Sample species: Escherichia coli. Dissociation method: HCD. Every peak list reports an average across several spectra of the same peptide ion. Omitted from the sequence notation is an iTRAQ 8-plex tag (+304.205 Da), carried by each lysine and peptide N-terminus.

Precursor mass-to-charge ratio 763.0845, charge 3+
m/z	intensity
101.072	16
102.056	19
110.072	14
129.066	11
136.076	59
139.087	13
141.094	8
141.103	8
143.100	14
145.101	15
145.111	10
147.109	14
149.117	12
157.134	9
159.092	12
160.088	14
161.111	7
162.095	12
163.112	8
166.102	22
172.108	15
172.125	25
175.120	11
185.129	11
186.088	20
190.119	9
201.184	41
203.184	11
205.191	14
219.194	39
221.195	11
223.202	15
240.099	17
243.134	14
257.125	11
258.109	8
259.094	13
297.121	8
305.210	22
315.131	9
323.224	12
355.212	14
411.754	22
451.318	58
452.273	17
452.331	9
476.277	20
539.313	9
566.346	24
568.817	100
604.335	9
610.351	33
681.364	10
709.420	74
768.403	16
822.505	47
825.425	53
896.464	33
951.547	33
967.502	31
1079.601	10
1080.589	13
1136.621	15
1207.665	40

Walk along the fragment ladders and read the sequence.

The precursor, m/z 763.0845 with charge state 3+, has neutral mass 2286.232 Da.

y ions read from the C-terminal end; the starting point is water plus a proton (19.018):
y1 451.318: +432.300 = K(+304.21)
y2 566.346: +115.028 = D
y4 768.403: +202.057 = a gap (could be D + S, in either order)
y5 825.425: +57.022 = G
y6 896.464: +71.039 = A
y7 967.502: +71.038 = A
y8 1080.589: +113.087 = L/I
Subtract the last y ion from the whole peptide (MH+): 1206.65 = a gap, left open

Reading from the N-terminal end, the b series starts at a proton (1.007):
b2 539.313: +538.306 = a gap (could be A + Y, or F + S, or H + P, after taking off the terminal +304.21, in either order)
b3 610.351: +71.038 = A
b4 709.420: +99.069 = V
b5 822.505: +113.085 = L/I
b6 951.547: +129.042 = E
b7 1079.601: +128.054 = Q
b8 1136.621: +57.020 = G
b9 1207.665: +71.044 = A

The steps fix {538.306}AVLEQGALAAG{202.057}DK, where a mass stands for residues that they leave open. L = Leu or Ile.

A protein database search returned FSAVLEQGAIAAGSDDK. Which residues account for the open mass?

538.306 Da is (itraq8)-FS, whose residues add up to 538.306.
202.057 Da is SD, whose residues add up to 202.059.
Total: 2286.232 Da calculated, 2286.232 Da from the precursor.

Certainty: 99%
Peaks accounted for: 101.072 -> Q immonium, 102.056 -> E immonium, 257.125 -> QGA internal, 297.121 -> EQG-H2O internal, 305.210 -> tag ion, 315.131 -> EQG internal, 451.318 -> y1, 539.313 -> b2, 566.346 -> y2, 610.351 -> b3, 709.420 -> b4, 768.403 -> y4, 822.505 -> b5, 825.425 -> y5, 896.464 -> y6, 951.547 -> b6, 967.502 -> y7, 1079.601 -> b7, 1080.589 -> y8, 1136.621 -> b8, 1207.665 -> b9